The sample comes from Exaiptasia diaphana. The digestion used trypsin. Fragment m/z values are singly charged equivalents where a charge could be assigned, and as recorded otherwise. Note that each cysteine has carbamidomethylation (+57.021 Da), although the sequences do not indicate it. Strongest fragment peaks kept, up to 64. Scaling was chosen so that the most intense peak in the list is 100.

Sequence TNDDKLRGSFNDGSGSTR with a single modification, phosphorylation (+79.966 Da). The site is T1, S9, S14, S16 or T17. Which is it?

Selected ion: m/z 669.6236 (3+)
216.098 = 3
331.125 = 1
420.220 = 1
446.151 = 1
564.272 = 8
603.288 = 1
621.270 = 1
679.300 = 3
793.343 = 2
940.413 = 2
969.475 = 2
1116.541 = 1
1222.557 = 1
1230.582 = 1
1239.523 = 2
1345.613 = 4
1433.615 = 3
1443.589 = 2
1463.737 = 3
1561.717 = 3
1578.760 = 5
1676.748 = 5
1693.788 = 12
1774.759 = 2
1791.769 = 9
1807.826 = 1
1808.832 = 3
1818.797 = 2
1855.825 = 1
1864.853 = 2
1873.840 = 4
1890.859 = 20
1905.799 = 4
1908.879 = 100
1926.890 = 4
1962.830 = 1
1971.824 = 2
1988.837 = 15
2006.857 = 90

TNDDKLRGS(ph)FNDGSGSTR, modified at S9. ion(s): y6 at 564.272, y7 at 679.300 and b12 at 1443.589 | fits: S9 | does not fit: S14. y6 at 564.272, y7 at 679.300 and b12 at 1443.589: consistent with S9, not with S16. It is S9, and not T1, that fits y15 at 1676.748, y16 at 1791.769 and y17 at 1905.799.

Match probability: 0.99
Fragment ions:
ion	m/z
y4	420.22
y6 +GS	564.27
y7 +D	679.30
y8 +N	793.34
y9 +F	940.41
y13	1433.62
y14 +K	1561.72
y15 +D	1676.75
y16 +D	1791.77
y17 +N	1905.80
b2 +TN	216.10
b3 +D	331.13
b4 +D	446.15
b12	1443.59
y12-H3PO4	1222.56
y14-H3PO4	1463.74
y15-H3PO4	1578.76
y16-H3PO4	1693.79
y17-H3PO4	1807.83
b9-H3PO4	969.48
b10-H3PO4	1116.54
b11-H3PO4	1230.58
b12-H3PO4	1345.61
precursor	2006.86
y17-H3PO4 isotope	1808.83